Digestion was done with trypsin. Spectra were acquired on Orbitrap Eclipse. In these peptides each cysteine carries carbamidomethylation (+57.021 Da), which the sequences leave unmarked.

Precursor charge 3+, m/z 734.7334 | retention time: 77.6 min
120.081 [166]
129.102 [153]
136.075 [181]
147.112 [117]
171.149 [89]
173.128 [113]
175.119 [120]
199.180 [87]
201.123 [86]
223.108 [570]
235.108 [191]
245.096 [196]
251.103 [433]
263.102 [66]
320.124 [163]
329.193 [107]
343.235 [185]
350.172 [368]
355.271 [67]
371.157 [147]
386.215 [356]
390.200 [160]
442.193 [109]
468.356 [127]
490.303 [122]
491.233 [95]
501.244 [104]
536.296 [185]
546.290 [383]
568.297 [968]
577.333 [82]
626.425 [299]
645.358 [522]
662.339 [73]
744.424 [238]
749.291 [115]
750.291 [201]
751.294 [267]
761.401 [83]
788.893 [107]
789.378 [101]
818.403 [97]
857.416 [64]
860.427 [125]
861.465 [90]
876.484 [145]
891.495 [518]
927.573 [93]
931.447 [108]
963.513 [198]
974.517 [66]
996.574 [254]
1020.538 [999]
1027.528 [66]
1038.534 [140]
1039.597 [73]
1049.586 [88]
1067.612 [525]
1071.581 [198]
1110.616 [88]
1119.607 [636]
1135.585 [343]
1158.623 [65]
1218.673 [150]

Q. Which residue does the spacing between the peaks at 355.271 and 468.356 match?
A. The distance between the peaks is 113.085, which fits the residue mass of leucine or isoleucine (L/I), 113.084.

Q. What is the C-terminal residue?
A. Residue: lysine (K).

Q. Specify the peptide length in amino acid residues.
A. The peptide has 21 residues.

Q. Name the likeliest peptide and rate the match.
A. KIIISAPSADAPM[+15.9949]FVVGVNEK 0.99

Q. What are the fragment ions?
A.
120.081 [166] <imm F>
129.102 [153] <y1-H2O>
136.075 [181] <n/a>
147.112 [117] <y1>
171.149 [89] <n/a>
173.128 [113] <internal IS-CO>
175.119 [120] <n/a>
199.180 [87] <n/a>
201.123 [86] <internal IS>
223.108 [570] <n/a>
235.108 [191] <n/a>
245.096 [196] <internal PM[+15.9949]>
251.103 [433] <n/a>
263.102 [66] <n/a>
320.124 [163] <n/a>
329.193 [107] <n/a>
343.235 [185] <n/a>
350.172 [368] <n/a>
355.271 [67] <b3>
371.157 [147] <internal PSAD>
386.215 [356] <n/a>
390.200 [160] <y3>
442.193 [109] <internal PSADA>
468.356 [127] <b4>
490.303 [122] <n/a>
491.233 [95] <internal PM[+15.9949]FV>
501.244 [104] <n/a>
536.296 [185] <y10-CH4SO++>
546.290 [383] <y5>
568.297 [968] <y10++>
577.333 [82] <n/a>
626.425 [299] <b6>
645.358 [522] <y6>
662.339 [73] <n/a>
744.424 [238] <y7>
749.291 [115] <n/a>
750.291 [201] <n/a>
751.294 [267] <n/a>
761.401 [83] <n/a>
788.893 [107] <y15++>
789.378 [101] <n/a>
818.403 [97] <n/a>
857.416 [64] <n/a>
860.427 [125] <n/a>
861.465 [90] <n/a>
876.484 [145] <n/a>
891.495 [518] <y8>
927.573 [93] <n/a>
931.447 [108] <n/a>
963.513 [198] <n/a>
974.517 [66] <n/a>
996.574 [254] <b10>
1020.538 [999] <n/a>
1027.528 [66] <n/a>
1038.534 [140] <y9>
1039.597 [73] <n/a>
1049.586 [88] <n/a>
1067.612 [525] <b11>
1071.581 [198] <y10-CH4SO>
1110.616 [88] <n/a>
1119.607 [636] <n/a>
1135.585 [343] <y10>
1158.623 [65] <n/a>
1218.673 [150] <n/a>
Likely also present: SYVVGSGEISFPVK, charge 2, m/z 734.89; its peaks: b2 (251.103); y3 (343.235); b3 (350.172); y4 (490.303); y5 (577.333); y8 (876.484); y9 (963.513); y10 (1020.538); y11 (1119.607); y12 (1218.673)